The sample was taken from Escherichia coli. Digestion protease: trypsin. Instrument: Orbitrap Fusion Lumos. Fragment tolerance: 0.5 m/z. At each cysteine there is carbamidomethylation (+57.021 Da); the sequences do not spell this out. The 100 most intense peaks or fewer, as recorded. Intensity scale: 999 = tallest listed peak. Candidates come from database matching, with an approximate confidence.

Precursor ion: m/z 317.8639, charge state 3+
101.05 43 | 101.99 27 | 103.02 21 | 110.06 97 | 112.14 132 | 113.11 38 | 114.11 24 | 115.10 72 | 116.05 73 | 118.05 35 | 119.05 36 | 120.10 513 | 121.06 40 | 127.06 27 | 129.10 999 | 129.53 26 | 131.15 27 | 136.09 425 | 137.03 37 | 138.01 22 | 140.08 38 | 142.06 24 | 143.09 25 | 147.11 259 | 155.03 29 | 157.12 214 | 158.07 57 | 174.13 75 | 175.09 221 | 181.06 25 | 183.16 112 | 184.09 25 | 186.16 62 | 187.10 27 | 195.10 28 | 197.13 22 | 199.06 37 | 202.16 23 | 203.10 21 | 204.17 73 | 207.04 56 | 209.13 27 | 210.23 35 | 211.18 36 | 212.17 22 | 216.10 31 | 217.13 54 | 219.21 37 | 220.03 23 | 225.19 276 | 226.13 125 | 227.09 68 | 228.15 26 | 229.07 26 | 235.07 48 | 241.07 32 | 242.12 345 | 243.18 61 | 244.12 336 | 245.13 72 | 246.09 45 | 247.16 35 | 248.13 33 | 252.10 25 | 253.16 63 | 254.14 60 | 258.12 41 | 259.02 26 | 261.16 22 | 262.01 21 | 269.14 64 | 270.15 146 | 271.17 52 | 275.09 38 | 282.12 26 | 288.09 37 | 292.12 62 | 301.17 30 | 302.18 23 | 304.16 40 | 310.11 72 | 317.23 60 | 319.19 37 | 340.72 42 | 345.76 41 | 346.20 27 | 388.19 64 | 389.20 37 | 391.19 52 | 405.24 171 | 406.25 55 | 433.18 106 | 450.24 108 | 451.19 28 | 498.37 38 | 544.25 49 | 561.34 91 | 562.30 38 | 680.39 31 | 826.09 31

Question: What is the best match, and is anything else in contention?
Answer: RIYKFPK - good

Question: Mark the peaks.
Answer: 129.10 a1 or y1-H2O, 120.10 F immonium, 136.09 Y immonium, 242.12 a2, 244.12 y2, 147.11 y1, 405.24 a3, 270.15 b2, 433.18 b3, 561.34 b4, 391.19 y3, 562.30 b4 isotope

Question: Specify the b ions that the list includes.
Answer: b2, b3 and b4.

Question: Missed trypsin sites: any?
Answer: Cleavage did not occur after R1 and K4; the total is 2.

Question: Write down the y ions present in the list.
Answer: y1, y2 and y3.